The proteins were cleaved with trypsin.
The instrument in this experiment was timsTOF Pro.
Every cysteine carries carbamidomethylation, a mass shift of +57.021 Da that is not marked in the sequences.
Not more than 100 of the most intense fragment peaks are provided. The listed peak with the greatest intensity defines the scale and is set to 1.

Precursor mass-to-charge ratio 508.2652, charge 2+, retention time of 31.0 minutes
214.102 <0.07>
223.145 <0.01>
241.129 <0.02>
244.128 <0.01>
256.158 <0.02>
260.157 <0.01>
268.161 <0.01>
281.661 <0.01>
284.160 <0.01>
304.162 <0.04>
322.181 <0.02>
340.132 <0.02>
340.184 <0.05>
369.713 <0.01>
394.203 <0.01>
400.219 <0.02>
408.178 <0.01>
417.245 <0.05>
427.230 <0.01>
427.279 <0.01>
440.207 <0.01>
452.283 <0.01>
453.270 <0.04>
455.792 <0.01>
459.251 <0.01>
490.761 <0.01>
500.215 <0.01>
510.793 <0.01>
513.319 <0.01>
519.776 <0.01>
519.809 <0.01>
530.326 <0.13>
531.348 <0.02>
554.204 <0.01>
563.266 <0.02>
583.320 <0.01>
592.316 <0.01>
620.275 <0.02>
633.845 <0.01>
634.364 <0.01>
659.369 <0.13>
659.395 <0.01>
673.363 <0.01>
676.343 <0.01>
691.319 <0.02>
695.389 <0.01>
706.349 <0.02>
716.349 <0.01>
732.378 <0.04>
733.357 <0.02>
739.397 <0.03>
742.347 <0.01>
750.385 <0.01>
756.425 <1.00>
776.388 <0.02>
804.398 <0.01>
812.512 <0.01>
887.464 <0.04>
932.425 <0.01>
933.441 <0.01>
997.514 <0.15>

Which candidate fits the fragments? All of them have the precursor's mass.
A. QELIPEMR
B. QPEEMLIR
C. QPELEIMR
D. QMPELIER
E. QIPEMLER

Answer: D
Matched b and y ion counts: 1 for A, 1 for B, 1 for C, 6 for D and 3 for E.

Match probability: 0.99
Fragment matches:
m/z 304.162: y2+
m/z 417.245: y3+
m/z 530.326: y4+
m/z 659.369: y5+
m/z 756.425: y6+
m/z 887.464: y7+
m/z 400.219: y3-NH3+
m/z 739.397: y6-NH3+
m/z 369.713: y6-H2O++
m/z 340.132: b3-NH3+
m/z 340.184: internal-PEL
m/z 453.270: internal-PELI